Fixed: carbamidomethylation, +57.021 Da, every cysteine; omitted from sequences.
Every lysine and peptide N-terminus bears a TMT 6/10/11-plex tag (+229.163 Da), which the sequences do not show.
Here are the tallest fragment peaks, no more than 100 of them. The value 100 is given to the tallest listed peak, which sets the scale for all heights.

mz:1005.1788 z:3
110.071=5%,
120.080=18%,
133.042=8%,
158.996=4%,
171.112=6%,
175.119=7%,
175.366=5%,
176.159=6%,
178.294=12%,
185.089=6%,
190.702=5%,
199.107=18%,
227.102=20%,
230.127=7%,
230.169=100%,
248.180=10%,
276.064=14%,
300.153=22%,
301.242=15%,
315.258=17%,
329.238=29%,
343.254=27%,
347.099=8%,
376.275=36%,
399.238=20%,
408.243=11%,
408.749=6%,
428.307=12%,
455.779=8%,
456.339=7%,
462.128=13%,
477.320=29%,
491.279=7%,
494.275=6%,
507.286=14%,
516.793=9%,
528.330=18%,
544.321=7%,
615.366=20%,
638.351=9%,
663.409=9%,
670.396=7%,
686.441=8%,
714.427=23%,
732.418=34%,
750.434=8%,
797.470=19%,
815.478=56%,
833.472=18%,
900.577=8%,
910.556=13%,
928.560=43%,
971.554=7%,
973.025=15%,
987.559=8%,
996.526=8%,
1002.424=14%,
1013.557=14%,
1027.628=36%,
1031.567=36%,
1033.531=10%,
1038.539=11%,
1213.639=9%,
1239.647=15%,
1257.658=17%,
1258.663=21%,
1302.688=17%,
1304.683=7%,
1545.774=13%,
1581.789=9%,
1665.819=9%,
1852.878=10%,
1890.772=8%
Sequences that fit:
1) LGQSVTLVCDADGFPEPTM[Oxidation]SWTK [85%]
Chemical formula: C127[13C]8H211N29[15N]2O42S2
Error: +5.5 ppm
Intensity explained: 58%
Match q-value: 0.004
Source protein: Neural cell adhesion molecule 1 (Ncam1, P13595)
Taxon: Mus musculus
Stretches of unproven order: G2-Q3, C9-D10, A11-G13, F14-M19
Peak identities: 376.275 -> y1+, 477.320 -> y2+, 663.409 -> y3+, 750.434 -> y4+, 343.254 -> b1+, 528.330 -> b3+, 615.366 -> b4+, 714.427 -> b5+, 815.478 -> b6+, 928.560 -> b7+, 1027.628 -> b8+, 1302.688 -> b10+, 1545.774 -> b13+, 732.418 -> y4-H2O+, 833.472 -> y5-CH4SO+, 1031.567 -> y7-CH4SO+, 1257.658 -> y9-CH4SO+, 797.470 -> b6-H2O+, 910.556 -> b7-H2O+, 315.258 -> a1+, 686.441 -> a5+, 347.099 -> internal-CDA, 462.128 -> internal-CDAD, 120.080 -> imm. F, 133.042 -> imm. C(cam), 230.169 -> cleaved tag, 1258.663 -> y9-CH4SO+ iso1

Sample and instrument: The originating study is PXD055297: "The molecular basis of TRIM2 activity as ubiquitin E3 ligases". The study's record names Homo sapiens and Mus musculus. Enzymatic digestion was performed using trypsin. Note that fragmentation was by HCD.